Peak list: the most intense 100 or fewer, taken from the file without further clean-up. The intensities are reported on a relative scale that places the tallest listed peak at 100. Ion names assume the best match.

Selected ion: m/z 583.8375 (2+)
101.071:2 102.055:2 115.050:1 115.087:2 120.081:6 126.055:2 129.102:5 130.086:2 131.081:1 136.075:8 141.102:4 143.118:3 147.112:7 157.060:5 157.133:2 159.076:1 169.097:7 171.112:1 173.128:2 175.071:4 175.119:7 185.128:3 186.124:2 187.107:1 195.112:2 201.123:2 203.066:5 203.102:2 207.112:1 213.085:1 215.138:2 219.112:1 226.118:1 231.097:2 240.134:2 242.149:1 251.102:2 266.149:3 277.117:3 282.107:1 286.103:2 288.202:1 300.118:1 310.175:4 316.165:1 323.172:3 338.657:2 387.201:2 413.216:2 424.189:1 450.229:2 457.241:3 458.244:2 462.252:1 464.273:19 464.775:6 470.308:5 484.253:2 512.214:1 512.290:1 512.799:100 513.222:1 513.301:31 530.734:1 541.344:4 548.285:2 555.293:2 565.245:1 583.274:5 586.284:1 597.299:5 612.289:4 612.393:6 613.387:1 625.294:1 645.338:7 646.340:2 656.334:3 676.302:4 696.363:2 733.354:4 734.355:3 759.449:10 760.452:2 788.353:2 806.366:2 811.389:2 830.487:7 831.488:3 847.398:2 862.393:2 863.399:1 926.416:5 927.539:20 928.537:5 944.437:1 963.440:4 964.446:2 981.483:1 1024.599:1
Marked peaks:
y1 175.119
y4 470.308
y5 541.344
y7 759.449
y8 830.487
y9 927.539
y9++ 464.273
y10 1024.599
y10++ 512.799
b3 240.134
b6 555.293
a2 115.087
internal AP-CO 141.102
internal AP 169.097
internal PP 195.112
internal AF 219.112
internal APP 266.149
internal PAF 316.165
internal PAFA 387.201
internal PPAF 413.216
internal PPAFA 484.253
F immonium 120.081
y9++ isotope 464.775
y10++ isotope 513.301
y7 isotope 760.452
y8 isotope 831.488
y9 isotope 928.537
Candidate sequences:
1. AAPPAFAAPVVR (confidence 99%)
Mods: none; Monoisotopic mass: 1165.6608 Da; Mass error: -0.3 ppm; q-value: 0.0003; Source protein: Protein transport protein SEC23 (AXG93_3719s1380, A0A176VM71)
Probable co-eluting peptide: EEDRLYPSDPEMLR, charge 3, m/z 583.94; its peaks: y2 288.202, y4 548.285, y5 645.338, b6 806.366, y7 847.398

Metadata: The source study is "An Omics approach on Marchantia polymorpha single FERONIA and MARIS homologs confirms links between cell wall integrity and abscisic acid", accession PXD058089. The sample under study is from Marchantia polymorpha. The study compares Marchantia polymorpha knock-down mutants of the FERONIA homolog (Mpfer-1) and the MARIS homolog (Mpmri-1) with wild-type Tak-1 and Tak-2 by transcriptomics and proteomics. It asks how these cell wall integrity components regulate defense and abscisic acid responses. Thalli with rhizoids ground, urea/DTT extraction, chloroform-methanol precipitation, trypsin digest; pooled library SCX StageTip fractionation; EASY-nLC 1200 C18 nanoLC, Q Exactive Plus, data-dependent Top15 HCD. Sample details: run type: fraction series; material: thallus with rhizoids; pooled conditions: Tak-1, Tak-2, Mpfer-1, Mpmri-1; extract: strong cation exchange fractionation; fraction: SCX fraction 6. Proteins were subjected to digestion with trypsin. Tandem mass spectra were obtained on Q Exactive Plus by means of HCD fragmentation.